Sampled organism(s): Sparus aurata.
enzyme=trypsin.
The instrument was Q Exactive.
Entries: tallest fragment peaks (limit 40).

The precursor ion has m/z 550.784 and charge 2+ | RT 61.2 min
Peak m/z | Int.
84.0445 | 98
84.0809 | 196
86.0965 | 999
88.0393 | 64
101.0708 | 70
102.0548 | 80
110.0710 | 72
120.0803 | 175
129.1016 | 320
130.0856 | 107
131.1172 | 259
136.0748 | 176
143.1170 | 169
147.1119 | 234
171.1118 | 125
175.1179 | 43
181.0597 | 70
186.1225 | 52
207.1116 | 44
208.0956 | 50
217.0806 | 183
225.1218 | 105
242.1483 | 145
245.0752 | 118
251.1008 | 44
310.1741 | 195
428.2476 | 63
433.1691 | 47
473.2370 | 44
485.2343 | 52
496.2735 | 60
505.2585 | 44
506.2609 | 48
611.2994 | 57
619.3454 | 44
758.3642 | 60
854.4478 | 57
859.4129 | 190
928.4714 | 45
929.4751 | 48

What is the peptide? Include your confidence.
- LQTFDSVYK - 0.99

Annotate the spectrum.
mz,ion
147.1119,y_1
310.1741,y_2
496.2735,y_4
611.2994,y_5
758.3642,y_6
859.4129,y_7
242.1483,b_2
129.1016,y_1-H2O
130.0856,y_1-NH3
485.2343,y_8-H2O 2+
225.1218,b_2-NH3
473.2370,b_4-NH3
84.0445,imm(Q-NH3)
84.0809,imm(K-NH3)
86.0965,imm(L/I)
88.0393,imm(D)
101.0708,imm(Q)
120.0803,imm(F)
136.0748,imm(Y)

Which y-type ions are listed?
y1, y2, y4, y5, y6 and y7.